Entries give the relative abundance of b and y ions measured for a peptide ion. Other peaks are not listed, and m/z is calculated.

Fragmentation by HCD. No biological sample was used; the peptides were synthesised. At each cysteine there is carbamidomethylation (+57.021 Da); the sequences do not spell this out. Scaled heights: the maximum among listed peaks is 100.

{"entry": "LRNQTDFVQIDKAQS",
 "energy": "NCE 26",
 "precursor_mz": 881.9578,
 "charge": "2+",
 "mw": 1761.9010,
 "peak_list": [[234.108, 6, "y2"], [270.192, 5, "b2"], [305.146, 4, "y3"], [433.241, 28, "y4"], [487.756, 4, "b8++"], [512.294, 3, "b4"], [548.267, 27, "y5"], [551.786, 9, "b9++"], [608.328, 3, "b10++"], [613.342, 7, "b5"], [661.352, 11, "y6"], [665.841, 7, "b11++"], [728.369, 30, "b6"], [729.889, 13, "b12++"], [765.407, 88, "b13++"], [789.410, 11, "y7"], [825.416, 2, "y14++"], [829.436, 100, "b14++"], [875.437, 15, "b7"], [888.479, 3, "y8"], [974.505, 32, "b8"], [1035.547, 16, "y9"], [1102.564, 34, "b9"], [1215.648, 36, "b10"], [1330.675, 32, "b11"], [1458.770, 6, "b12"], [1529.807, 3, "b13"]]}

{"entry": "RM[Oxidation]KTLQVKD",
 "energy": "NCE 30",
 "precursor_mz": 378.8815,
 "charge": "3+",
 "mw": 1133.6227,
 "peak_list": [[134.045, 100, "y1"], [262.140, 94, "y2"], [267.147, 19, "b4++"], [301.679, 8, "y5++"], [304.144, 15, "b2"], [323.689, 14, "b5++"], [352.203, 42, "y6++"], [361.208, 50, "y3"], [387.718, 13, "b6++"], [432.239, 33, "b3"], [437.252, 13, "b7++"], [489.267, 38, "y4"], [501.300, 8, "b8++"], [533.286, 12, "b4"], [602.351, 36, "y5"], [646.370, 7, "b5"], [703.398, 8, "y6"], [774.429, 7, "b6"]]}

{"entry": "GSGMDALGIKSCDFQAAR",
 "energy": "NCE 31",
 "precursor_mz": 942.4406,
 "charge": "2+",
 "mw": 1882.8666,
 "peak_list": [[175.119, 25, "y1"], [317.193, 15, "y3"], [448.150, 10, "b5"], [519.187, 15, "b6"], [541.756, 10, "y9++"], [592.320, 55, "y5"], [626.809, 15, "y11++"], [632.271, 15, "b7"], [683.351, 15, "y12++"], [689.292, 10, "b8"], [718.869, 25, "y13++"], [776.383, 15, "y14++"], [867.378, 20, "y7"], [870.414, 15, "y16++"], [954.410, 85, "y8"], [1082.505, 95, "y9"], [1195.589, 20, "y10"], [1252.610, 100, "y11"], [1292.561, 10, "b13"], [1365.694, 20, "y12"]]}

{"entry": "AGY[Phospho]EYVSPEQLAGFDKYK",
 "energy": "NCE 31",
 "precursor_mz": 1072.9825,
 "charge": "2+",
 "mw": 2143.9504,
 "peak_list": [[147.113, 2, "y1"], [310.176, 10, "y2"], [372.096, 43, "b3"], [438.271, 9, "y3"], [501.138, 54, "b4"], [553.298, 9, "y4"], [648.335, 4, "y11++"], [664.201, 56, "b5"], [691.851, 7, "y12++"], [700.366, 7, "y5"], [757.388, 30, "y6"], [763.270, 22, "b6"], [822.917, 4, "y14++"], [828.425, 26, "y7"], [850.302, 14, "b7"], [887.438, 4, "y15++"], [941.509, 16, "y8"], [1069.568, 8, "y9"], [1076.397, 2, "b9"], [1198.610, 7, "y10"], [1295.663, 94, "y11"], [1317.540, 1, "b11"], [1382.695, 100, "y12"], [1481.763, 24, "y13"], [1644.827, 6, "y14"]]}

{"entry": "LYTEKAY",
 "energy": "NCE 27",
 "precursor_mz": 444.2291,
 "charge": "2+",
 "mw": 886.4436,
 "peak_list": [[182.081, 9, "y1"], [253.118, 1, "y2"], [277.155, 22, "b2"], [378.202, 2, "b3"], [381.213, 22, "y3"], [387.687, 3, "y6++"], [510.256, 10, "y4"], [611.304, 100, "y5"], [706.377, 4, "b6"], [774.367, 33, "y6"]]}

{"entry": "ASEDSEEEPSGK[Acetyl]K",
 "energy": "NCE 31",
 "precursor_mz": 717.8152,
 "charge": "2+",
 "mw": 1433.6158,
 "peak_list": [[147.113, 7, "y1"], [159.076, 15, "b2"], [288.119, 4, "b3"], [317.218, 5, "y2"], [374.240, 10, "y3"], [403.146, 11, "b4"], [461.272, 7, "y4"], [490.178, 4, "b5"], [558.325, 100, "y5"], [619.221, 3, "b6"], [638.781, 1, "y11++"], [682.297, 1, "y12++"], [687.367, 26, "y6"], [748.263, 3, "b7"], [816.410, 38, "y7"], [877.306, 3, "b8"], [945.452, 24, "y8"], [1032.484, 34, "y9"], [1147.511, 33, "y10"], [1276.554, 9, "y11"]]}